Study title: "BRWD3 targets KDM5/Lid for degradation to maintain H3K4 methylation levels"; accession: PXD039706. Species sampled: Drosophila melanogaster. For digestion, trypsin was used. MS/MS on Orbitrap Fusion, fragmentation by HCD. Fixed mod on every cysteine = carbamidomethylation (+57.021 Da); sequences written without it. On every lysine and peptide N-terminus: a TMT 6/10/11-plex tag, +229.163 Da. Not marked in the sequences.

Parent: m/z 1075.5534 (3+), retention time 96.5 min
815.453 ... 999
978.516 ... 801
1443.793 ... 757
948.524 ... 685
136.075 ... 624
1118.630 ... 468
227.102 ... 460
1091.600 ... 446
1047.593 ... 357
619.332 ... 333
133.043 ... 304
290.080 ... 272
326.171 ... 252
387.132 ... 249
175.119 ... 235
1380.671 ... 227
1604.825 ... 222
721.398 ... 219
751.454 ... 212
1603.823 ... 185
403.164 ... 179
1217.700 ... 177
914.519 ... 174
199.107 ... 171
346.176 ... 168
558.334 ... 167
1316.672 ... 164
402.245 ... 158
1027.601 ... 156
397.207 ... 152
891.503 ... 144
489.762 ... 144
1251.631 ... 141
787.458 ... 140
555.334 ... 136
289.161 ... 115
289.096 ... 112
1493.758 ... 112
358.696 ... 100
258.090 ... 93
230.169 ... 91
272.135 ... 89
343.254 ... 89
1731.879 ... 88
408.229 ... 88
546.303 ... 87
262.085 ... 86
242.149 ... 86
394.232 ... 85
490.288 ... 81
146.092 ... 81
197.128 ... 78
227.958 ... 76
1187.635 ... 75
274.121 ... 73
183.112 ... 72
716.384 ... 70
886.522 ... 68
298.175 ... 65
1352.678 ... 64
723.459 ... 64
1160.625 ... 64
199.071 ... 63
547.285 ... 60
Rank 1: LM[+15.9949]EPVYLCEIQCPEVAVGGIYGVLNR
ID confidence: high, 99%
PTMs: oxidation on M2
Elemental formula: C140[13C]4H231N34[15N]O42S3
Calculated mass: 3223.6283 Da
Matched intensity: 90%
Protein's organism: Drosophila melanogaster
Peak assignments: 175.12 y1 +R, 289.16 y2 +N, 402.25 y3 +L, 558.33 y5 +GV, 721.40 y6 +Y, 891.50 y8 +GI, 948.52 y9 +G, 1047.59 y10 +V, 1118.63 y11 +A, 1217.70 y12 +V, 1443.79 y14 +PE, 1603.82 y15 +C, 1731.88 y16 +Q, 343.25 b1 +L, 490.29 b2 +M[+15.9949], 619.33 b3 +E, 716.38 b4 +P, 815.45 b5 +V, 978.52 b6 +Y, 1091.60 b7 +L, 1251.63 b8 +C, 1380.67 b9 +E, 1493.76 b10 +I, 272.14 y2-NH3, 555.33 b3-CH4SO, 751.45 b5-CH4SO, 914.52 b6-CH4SO, 1027.60 b7-CH4SO, 1187.64 b8-CH4SO, 1316.67 b9-CH4SO, 787.46 a5, 1352.68 a9, 197.13 int(PV), 199.11 int(EP-CO), 227.10 int(EP), 242.15 int(IQ), 258.09 int(CP), 262.09 int(CE-CO), 274.12 int(LC), 289.10 int(QC), 290.08 int(CE), 326.17 int(EPV), 387.13 int(CPE), 397.21 int(PEVA), 403.16 int(LCE), 133.04 immonium C(cam), 136.08 immonium Y, 230.17 intact tag, 1604.83 y15 13C